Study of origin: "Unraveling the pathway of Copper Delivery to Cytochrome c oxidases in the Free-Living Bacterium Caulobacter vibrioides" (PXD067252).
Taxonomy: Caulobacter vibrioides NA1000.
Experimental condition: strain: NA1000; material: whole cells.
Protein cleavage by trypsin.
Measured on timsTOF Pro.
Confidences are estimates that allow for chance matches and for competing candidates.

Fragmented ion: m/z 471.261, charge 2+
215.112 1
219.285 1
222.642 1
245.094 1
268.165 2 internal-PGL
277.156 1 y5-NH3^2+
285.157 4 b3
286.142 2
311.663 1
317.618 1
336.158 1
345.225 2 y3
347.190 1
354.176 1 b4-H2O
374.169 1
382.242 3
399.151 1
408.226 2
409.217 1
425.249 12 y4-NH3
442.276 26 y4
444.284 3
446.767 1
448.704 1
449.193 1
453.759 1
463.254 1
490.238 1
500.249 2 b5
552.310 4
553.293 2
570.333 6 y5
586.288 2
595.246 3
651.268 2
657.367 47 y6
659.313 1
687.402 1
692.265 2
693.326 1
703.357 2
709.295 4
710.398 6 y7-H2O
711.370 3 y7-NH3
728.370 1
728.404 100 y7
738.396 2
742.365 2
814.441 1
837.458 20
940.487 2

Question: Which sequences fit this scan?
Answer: NVASQPGLR
ID confidence: confident

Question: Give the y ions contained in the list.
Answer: y3, y4, y5, y6 and y7.

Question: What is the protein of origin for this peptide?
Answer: Myo-inositol 2-dehydrogenase IdhA (idhA, A0A0H3C7V9), residues 19 to 27.

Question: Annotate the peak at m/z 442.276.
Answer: The annotation at m/z 442.276 is y4, which stands for the last 4 residues (PGLR), charge 1+.

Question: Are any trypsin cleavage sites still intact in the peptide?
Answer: None.